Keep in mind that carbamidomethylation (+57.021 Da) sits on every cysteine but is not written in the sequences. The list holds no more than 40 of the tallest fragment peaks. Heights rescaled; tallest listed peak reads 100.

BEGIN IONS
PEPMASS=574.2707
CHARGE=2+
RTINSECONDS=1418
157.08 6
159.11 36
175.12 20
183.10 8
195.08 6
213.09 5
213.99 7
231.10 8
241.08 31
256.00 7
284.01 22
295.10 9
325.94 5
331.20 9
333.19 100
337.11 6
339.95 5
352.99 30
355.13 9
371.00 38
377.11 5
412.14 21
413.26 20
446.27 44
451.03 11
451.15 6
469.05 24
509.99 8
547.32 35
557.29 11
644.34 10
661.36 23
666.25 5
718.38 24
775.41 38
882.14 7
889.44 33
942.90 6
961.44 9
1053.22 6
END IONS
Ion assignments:
  175.12 y1
  333.19 y3
  446.27 y4
  547.32 y5
  661.36 y6
  718.38 y7
  775.41 y8
  889.44 y9
  644.34 y6-17
  241.08 b2-18
  355.13 b3-18
  412.14 b4-18
  231.10 a2
Leading candidate: EENGGNTIGTR (prob. 0.99)
Modified residues: none; Formula: C44H74N16O20; Calculated mass: 1146.5265 Da; Error: +0.3 ppm; Backbone bonds with an ion: 8 of 10; Taxon: Homo sapiens; Neutral mass: 1146.527 Da; Residues whose order the peaks leave open: G9-T10

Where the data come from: organism=Homo sapiens. Digestion was done with trypsin. Peptide fragmentation: HCD.